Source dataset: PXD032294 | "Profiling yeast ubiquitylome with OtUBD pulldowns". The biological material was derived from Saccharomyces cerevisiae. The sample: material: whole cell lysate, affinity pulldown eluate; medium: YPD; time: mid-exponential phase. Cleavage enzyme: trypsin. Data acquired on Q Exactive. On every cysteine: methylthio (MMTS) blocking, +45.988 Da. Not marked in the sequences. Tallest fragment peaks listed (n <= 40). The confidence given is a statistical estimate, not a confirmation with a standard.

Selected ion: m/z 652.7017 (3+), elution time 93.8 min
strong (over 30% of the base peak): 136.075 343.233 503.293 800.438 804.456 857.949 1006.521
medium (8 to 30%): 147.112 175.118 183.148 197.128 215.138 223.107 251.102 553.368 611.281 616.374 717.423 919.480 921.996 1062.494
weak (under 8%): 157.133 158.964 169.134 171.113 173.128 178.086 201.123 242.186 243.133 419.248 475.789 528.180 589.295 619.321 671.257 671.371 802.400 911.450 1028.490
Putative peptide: LKDNRPLLSDSTISQLR [confident]
Mods: none
Mass error: +1.7 ppm
Matched intensity: 54%
Cleavages seen: 11 of 16
Protein match: Cullin-associated NEDD8-dissociated protein 1 homolog (LAG2, Q92325)
Observed mass: 1955.083 Da
Peak identities:
173.13 LS-CO internal
175.12 y1
197.13 TI-H2O internal
201.12 LS internal
215.14 TI internal
242.19 b2
419.25 b7(2+)
475.79 b8(2+)
503.29 y4
616.37 y5
717.42 y6
800.44 y14(2+)
804.46 y7
857.95 y15(2+)
919.48 y8
922.00 y16(2+)
1006.52 y9